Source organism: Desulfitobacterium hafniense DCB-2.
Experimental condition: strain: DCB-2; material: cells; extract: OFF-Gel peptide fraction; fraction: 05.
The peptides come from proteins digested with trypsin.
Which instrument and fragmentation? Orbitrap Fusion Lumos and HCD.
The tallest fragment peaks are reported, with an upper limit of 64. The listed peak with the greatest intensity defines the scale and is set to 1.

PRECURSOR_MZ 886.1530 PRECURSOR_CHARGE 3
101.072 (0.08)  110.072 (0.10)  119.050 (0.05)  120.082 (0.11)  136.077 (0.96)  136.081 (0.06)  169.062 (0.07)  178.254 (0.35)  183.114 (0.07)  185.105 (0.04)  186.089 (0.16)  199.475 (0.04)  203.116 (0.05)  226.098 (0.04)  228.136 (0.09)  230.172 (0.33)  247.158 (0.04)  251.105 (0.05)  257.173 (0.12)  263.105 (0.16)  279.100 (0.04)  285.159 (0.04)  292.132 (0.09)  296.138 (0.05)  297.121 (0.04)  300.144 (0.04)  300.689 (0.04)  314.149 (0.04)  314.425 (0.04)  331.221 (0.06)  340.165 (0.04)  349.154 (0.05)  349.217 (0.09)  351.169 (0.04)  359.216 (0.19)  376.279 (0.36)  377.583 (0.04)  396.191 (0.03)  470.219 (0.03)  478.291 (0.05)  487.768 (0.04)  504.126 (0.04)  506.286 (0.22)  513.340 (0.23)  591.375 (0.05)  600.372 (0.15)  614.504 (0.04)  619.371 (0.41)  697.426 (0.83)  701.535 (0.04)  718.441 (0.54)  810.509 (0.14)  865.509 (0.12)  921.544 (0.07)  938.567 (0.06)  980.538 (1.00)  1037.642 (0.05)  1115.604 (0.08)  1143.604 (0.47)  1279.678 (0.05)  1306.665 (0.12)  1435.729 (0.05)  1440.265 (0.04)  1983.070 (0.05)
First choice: (+229.16)-EFLVFDYYQGQVQLPSHK(+229.16) (prob. 0.99)
PTMs: a TMT 6/10/11-plex tag on the N-terminus and a TMT 6/10/11-plex tag on K18 | Theoretical neutral mass: 2655.4103 Da | Share of listed intensity explained: 84% | Bonds covered: 15 of 17 | Protein match: Hydrolase (Dhaf_4886, B8G0E4) | Precursor neutral mass: 2655.437 Da | Residues whose order the peaks leave open: Q9-Q11
Matched peaks:
376.28,y1+
513.34,y2+
257.17,y2++
600.37,y3+
300.69,y3++
697.43,y4+
349.22,y4++
810.51,y5+
938.57,y6+
1037.64,y7+
359.22,b1+
506.29,b2+
619.37,b3+
718.44,b4+
865.51,b5+
980.54,b6+
1143.60,b7+
1306.67,b8+
921.54,y6-NH3+
331.22,a1+
478.29,a2+
591.38,a3+
1115.60,a7+
186.09,internal QG
228.14,internal QV
251.11,internal DY-CO
263.11,internal FD
279.10,internal DY
285.16,internal GQV
292.13,internal YQ
314.15,internal QGQ
349.15,internal YQG
101.07,immonium Q
110.07,immonium H
120.08,immonium F
136.08,immonium Y
230.17,intact tag